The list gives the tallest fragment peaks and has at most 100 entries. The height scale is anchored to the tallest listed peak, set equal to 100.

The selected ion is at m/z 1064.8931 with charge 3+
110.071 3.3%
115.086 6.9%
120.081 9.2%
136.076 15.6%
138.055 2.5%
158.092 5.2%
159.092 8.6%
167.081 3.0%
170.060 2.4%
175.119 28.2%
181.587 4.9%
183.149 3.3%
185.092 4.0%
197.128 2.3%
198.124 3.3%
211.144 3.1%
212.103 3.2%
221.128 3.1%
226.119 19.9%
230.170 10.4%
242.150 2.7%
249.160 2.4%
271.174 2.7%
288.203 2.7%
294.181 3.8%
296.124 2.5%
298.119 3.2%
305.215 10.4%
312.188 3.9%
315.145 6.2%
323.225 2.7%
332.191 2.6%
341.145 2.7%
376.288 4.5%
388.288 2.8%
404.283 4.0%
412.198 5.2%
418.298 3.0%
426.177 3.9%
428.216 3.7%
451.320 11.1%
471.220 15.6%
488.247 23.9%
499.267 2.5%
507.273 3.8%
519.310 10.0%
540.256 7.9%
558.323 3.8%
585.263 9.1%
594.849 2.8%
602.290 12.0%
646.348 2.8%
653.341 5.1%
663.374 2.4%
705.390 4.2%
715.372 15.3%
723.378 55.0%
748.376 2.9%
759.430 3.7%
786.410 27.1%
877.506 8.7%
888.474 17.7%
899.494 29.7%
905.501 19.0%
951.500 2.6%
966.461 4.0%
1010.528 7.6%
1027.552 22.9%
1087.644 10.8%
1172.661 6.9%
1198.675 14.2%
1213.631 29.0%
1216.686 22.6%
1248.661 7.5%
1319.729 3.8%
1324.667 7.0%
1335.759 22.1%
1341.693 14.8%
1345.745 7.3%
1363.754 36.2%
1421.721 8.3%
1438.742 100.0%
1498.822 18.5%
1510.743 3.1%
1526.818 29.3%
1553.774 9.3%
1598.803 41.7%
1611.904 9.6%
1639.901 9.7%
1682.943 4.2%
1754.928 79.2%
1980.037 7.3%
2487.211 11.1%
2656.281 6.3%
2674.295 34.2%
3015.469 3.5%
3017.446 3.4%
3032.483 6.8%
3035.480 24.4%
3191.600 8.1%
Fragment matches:
175.119: y1 +R
488.247: y4 +PSE
602.290: y5 +N
715.372: y6 +L
786.410: y7 +A
899.494: y8 +L
1027.552: y9 +Q
1213.631: y10 +W
1341.693: y11 +Q
1438.742: y12 +P
1553.774: y13 +D
507.273: b2 +(+304.21)-SD
663.374: b3 +R
332.191: b3 2+
905.501: b5 +IE
558.323: b7 2+ +PL
1216.686: b8 +T
1363.754: b9 +F
1526.818: b10 +Y
1639.901: b11 +L
1754.928: b12 +D
1980.037: b14 +PQ
158.092: y1-NH3
471.220: y4-NH3
585.263: y5-NH3
1010.528: y9-NH3
1324.667: y11-NH3
1421.721: y12-NH3
646.348: b3-NH3
759.430: b4-NH3
888.474: b5-NH3
1198.675: b8-H2O
1345.745: b9-H2O
877.506: a5
1335.759: a9
1498.822: a10
1611.904: a11
167.081: int(PS-H2O)
183.149: int(PL-CO)
185.092: int(PS)
198.124: int(PQ-CO)
211.144: int(PL)
212.103: int(NP)
226.119: int(PQ)
242.150: int(QL)
315.145: int(QW)
341.145: int(DPQ)
412.198: int(PQW)
499.267: int(WQLA)
540.256: int(PQWQ)
653.341: int(PQWQL)
120.081: Imm-F
136.076: Imm-Y
159.092: Imm-W
305.215: whole tag
Peptide matches:
1. (+304.21)-SDRIEPLTFYLDPQWQLALNPSER [very high, 99%]
PTMs: a TMTpro tag on the N-terminus
Molecular formula: C139[13C]7H223N35[15N]2O43
Monoisotopic mass: 3191.6576 Da
Precursor error: -0.0 ppm
Intensity explained: 70%
Backbone bonds with an ion: 18 of 23
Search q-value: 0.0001
Stretches of unproven order: S1-D2, I4-E5, P6-L7, P21-E23

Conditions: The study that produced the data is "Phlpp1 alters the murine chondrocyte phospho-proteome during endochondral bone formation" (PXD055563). Biological source: Mus musculus. The sample: material: chondrocytes; extract: total protein (unenriched); fraction: 08. Cleaved with trypsin. Instrument used: Orbitrap Fusion Lumos.